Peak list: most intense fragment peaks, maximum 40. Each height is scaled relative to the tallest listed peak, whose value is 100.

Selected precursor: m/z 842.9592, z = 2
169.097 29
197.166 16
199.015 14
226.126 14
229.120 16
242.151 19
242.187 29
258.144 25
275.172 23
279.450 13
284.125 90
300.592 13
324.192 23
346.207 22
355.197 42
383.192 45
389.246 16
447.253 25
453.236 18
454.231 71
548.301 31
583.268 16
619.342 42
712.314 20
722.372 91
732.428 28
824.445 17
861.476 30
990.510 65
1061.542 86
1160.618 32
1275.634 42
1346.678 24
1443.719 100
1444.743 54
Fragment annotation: 275.172: y2; 346.207: y3; 447.253: y4; 548.301: y5; 619.342: y6; 732.428: y7; 861.476: y8; 990.510: y9; 1061.542: y10; 1160.618: y11; 1275.634: y12; 1346.678: y13; 1443.719: y14; 722.372: y14 2+; 242.187: b2; 824.445: b8; 258.144: y2-NH3; 169.097: internal PA; 284.125: internal PAD; 383.192: internal PADV; 454.231: internal PADVA; 583.268: internal PADVAE
Proposed peptide: KLPADVAEELATTAQK, probability 99%
Modifications: none; Formula: C73H125N19O26; Precursor mass error: -0.3 ppm; Matched intensity: 78%; Bonds covered: 13 of 15; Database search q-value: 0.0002; Neutral mass: 1683.904 Da

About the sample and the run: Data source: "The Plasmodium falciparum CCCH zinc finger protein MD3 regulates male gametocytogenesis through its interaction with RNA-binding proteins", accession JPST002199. The sample: organism: Plasmodium falciparum. The proteins underwent trypsin digestion. Fragmentation mode: HCD.